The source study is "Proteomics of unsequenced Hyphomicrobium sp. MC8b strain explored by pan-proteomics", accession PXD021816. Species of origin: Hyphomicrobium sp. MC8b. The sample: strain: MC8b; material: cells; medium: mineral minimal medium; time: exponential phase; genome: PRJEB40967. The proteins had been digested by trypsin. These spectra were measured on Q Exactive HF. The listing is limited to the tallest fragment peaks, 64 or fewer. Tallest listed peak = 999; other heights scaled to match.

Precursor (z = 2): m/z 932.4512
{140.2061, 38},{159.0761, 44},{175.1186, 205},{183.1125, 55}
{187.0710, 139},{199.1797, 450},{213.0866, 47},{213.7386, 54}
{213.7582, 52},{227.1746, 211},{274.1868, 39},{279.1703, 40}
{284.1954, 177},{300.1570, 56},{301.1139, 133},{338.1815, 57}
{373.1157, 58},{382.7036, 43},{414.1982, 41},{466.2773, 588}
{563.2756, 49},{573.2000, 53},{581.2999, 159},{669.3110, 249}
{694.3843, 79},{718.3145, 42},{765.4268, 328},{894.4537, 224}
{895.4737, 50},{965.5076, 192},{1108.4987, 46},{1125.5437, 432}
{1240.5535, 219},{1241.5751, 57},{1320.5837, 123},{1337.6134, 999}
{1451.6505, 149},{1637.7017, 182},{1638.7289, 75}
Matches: {"LLGENPDC(+57.02)AEALDKYR": "very high, 99%"}
Modifications: carbamidomethylation on C8
Elemental formula: C79H126N22O28S
Calculated mass: 1862.8833 Da
Error: +2.5 ppm
Intensity explained: 91%
Observed mass: 1862.888 Da
Marked peaks: 1337.6134 -> y11, 466.2773 -> y3, 199.1797 -> a2, 1125.5437 -> y9, 765.4268 -> y6, 669.3110 -> y11^2+, 894.4537 -> y7, 1240.5535 -> y10, 227.1746 -> b2, 175.1186 -> y1, 965.5076 -> y8, 1637.7017 -> y14, 284.1954 -> b3, 581.2999 -> y4, 1451.6505 -> y12, 187.0710 -> internal-GE, 301.1139 -> internal-GEN, 1320.5837 -> y11-NH3, 694.3843 -> y5, 373.1157 -> internal-PDC(+57.02), 338.1815 -> y2, 300.1570 -> internal-LGE, 573.2000 -> internal-PDC(+57.02)AE, 563.2756 -> y9^2+, 213.0866 -> internal-PD, 1108.4987 -> y9-NH3, 159.0761 -> internal-GE-CO, 414.1982 -> internal-LGEN